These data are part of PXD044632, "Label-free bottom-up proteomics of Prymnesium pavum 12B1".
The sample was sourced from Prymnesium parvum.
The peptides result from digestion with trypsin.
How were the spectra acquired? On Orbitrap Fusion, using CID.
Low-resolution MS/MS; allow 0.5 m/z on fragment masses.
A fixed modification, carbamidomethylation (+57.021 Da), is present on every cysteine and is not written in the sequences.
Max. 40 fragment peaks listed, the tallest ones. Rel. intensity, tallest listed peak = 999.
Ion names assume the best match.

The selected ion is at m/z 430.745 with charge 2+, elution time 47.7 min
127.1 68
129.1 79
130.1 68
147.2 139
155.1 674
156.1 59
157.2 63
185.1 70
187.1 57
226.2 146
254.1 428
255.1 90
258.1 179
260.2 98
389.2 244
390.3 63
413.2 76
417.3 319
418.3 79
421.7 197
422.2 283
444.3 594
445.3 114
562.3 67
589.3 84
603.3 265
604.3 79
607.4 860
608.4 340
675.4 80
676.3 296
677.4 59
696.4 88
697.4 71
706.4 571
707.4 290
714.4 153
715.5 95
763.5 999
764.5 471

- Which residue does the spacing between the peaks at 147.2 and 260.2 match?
  The gap amounts to 113.0; the matching residue is leucine or isoleucine (L/I) at residue mass 113.1.

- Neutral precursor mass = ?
  Take the m/z, subtract 1.00728, multiply what remains by 2, and you get 859.475 Da.

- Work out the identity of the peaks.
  {"147.2": "y(1)+ +K", "260.2": "y(2)+ +L", "444.3": "y(4)+ +PS", "607.4": "y(5)+ +Y", "706.4": "y(6)+ +V", "763.5": "y(7)+ +G", "155.1": "b(2)+ +PG", "254.1": "b(3)+ +V", "417.3": "b(4)+ +Y", "714.4": "b(7)+ +PSL", "129.1": "y(1)-H2O+", "589.3": "y(5)-H2O+", "696.4": "b(7)-H2O+", "127.1": "a(2)+", "226.2": "a(3)+", "389.2": "a(4)+", "421.7": "precursor-H2O++", "418.3": "b(4)+ isotope", "445.3": "y(4)+ isotope", "608.4": "y(5)+ isotope", "707.4": "y(6)+ isotope", "764.5": "y(7)+ isotope"}

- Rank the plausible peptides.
  PGVYPSLK
ID confidence: 99%